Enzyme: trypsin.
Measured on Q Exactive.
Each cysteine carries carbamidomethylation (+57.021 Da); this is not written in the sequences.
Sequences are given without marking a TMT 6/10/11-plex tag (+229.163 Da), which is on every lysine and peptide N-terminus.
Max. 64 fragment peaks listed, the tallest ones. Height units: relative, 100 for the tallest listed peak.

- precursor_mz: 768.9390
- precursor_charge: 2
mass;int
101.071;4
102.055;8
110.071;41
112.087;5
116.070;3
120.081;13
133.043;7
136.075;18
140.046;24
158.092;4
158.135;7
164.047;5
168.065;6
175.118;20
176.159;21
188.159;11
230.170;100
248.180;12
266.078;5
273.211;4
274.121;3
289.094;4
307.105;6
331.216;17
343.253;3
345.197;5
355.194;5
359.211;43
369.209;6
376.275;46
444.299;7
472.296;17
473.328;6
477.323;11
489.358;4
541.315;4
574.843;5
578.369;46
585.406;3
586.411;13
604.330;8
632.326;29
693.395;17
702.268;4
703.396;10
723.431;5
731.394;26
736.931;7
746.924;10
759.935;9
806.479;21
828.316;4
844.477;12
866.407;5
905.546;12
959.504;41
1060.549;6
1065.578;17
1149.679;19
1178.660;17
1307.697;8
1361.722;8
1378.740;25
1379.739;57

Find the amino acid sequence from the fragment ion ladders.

A neutral mass of 1535.863 Da follows from the precursor at m/z 768.9390 with charge 2+.

y ladder, starting at 19.018 for water plus a proton, read from the C-terminus:
y1 376.275: +357.257 = K(+229.16)
y2 477.323: +101.048 = T
y3 578.369: +101.046 = T
y4 693.395: +115.026 = D
y5 806.479: +113.084 = L/I
y6 905.546: +99.067 = V
y7 1065.578: +160.032 = C(+57.02)
y8 1178.660: +113.082 = L/I
Between the last y ion and the whole peptide (MH+): 358.21 = E with the terminal +229.16

The b series goes from the N-terminus, and its starting value is a proton (1.007):
b1 359.211: +358.204 = E with the terminal +229.16
b2 472.296: +113.085 = L/I
b3 632.326: +160.030 = C(+57.02)
b4 731.394: +99.068 = V
b5 844.477: +113.083 = L/I
b6 959.504: +115.027 = D
b7 1060.549: +101.045 = T
Last b -> MH+ - H2O (whole peptide): 458.31 = a mass that would fit K(+229.16) + T

The spectrum matches ELCVLDTTK, whose calculated mass is 1535.863 Da. The ladders do not distinguish L from I.

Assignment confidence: 99%
Assignments:
| m/z | ion |
|---|---|
| 102.055 | imm E |
| 133.043 | imm C(cam) |
| 230.170 | tag ion |
| 274.121 | int(LC) |
| 331.216 | a1 |
| 359.211 | b1 |
| 376.275 | y1 |
| 444.299 | a2 |
| 472.296 | b2 |
| 477.323 | y2 |
| 578.369 | y3 |
| 604.330 | a3 |
| 632.326 | b3 |
| 693.395 | y4 |
| 703.396 | a4 |
| 731.394 | b4 |
| 759.935 | precursor-H2O++ |
| 806.479 | y5 |
| 844.477 | b5 |
| 905.546 | y6 |
| 959.504 | b6 |
| 1060.549 | b7 |
| 1065.578 | y7 |
| 1178.660 | y8 |